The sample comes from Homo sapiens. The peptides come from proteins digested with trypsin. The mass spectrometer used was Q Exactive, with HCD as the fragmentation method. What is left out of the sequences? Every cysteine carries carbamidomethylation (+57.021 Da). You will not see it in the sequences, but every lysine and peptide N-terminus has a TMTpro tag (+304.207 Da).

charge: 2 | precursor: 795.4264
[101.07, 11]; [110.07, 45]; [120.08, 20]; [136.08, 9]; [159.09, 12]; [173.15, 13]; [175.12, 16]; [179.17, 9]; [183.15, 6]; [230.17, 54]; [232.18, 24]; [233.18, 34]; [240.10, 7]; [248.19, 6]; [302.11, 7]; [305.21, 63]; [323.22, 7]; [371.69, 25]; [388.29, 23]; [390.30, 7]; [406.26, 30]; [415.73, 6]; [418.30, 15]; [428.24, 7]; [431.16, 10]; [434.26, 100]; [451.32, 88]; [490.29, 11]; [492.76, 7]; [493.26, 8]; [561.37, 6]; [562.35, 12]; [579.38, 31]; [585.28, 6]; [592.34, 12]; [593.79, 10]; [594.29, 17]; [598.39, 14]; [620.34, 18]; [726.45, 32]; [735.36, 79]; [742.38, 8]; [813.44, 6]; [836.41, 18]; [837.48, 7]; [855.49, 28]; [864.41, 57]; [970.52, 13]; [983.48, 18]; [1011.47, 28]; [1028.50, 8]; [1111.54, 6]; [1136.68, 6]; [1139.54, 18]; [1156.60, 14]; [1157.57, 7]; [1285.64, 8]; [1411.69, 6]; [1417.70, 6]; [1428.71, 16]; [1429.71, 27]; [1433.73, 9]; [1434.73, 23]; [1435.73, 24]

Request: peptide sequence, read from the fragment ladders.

The neutral mass is 1588.838 Da for the 2+ precursor at m/z 795.4264.

The y series goes from the C-terminus, and its starting value is water plus a proton (19.018):
y1 451.32: +432.30 = K(+304.21)
y2 579.38: +128.06 = Q
y3 726.45: +147.07 = F
y4 855.49: +129.04 = E
y5 970.52: +115.03 = D
y6 1156.60: +186.08 = W
Going from the last y ion to the whole peptide (MH+): 433.25 = E with the terminal +304.21

Start at 1.007 (a proton) and follow the b series from the N-terminus:
b1 434.26: +433.25 = E with the terminal +304.21
b2 620.34: +186.08 = W
b3 735.36: +115.02 = D
b4 864.41: +129.05 = E
b5 1011.47: +147.06 = F
b6 1139.54: +128.07 = Q
From the final b ion to the whole peptide (MH+ minus water): 432.29 = K(+304.21)

Matched to EWDEFQK, 1588.838 Da calc.

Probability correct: 99%
Assigned peaks: 451.32 y1 | 579.38 y2 | 726.45 y3 | 855.49 y4 | 970.52 y5 | 1156.60 y6 | 434.26 b1 | 620.34 b2 | 735.36 b3 | 864.41 b4 | 1011.47 b5 | 1139.54 b6 | 561.37 y2-H2O | 562.35 y2-NH3 | 837.48 y4-H2O | 406.26 a1 | 592.34 a2 | 836.41 a4 | 983.48 a5 | 1111.54 a6 | 302.11 WD internal | 431.16 WDE internal | 101.07 Q immonium | 120.08 F immonium | 159.09 W immonium | 305.21 cleaved tag